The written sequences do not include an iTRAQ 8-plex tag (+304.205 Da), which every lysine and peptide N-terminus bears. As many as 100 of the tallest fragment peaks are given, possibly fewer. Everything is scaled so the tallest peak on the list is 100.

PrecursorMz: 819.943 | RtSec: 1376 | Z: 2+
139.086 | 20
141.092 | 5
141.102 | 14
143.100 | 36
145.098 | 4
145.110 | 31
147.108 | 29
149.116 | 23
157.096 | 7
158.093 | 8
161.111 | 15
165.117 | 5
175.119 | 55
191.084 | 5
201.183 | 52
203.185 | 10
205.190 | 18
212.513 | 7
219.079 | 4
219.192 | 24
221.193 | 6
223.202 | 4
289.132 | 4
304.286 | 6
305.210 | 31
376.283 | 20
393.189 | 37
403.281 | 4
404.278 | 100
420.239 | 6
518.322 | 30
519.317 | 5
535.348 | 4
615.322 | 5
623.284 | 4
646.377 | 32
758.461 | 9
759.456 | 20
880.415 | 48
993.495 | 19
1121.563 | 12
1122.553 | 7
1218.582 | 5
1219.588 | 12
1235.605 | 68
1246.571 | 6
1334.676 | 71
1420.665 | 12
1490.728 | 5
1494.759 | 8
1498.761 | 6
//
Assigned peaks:
175.119  y1
393.189  y3
623.284  y5
880.415  y8
993.495  y9
1121.563  y10
1235.605  y11
404.278  b1
518.322  b2
646.377  b3
759.456  b4
158.093  y1-NH3
289.132  y2-NH3
1218.582  y11-NH3
376.283  a1
191.084  internal-SM-CO
219.079  internal-SM
305.210  cleaved tag
Sequence: VNQIGTVTESMR, 99%
Modifications: only the fixed ones
Share of listed intensity explained: 51%
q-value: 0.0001
Observed mass: 1637.871 Da
Residues whose order the peaks leave open: G5-V7, T8-E9, S10-M11

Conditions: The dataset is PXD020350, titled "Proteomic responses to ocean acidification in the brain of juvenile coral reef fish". This one is from Acanthochromis polyacanthus. Digest: trypsin. The measurements were made on Q Exactive HF.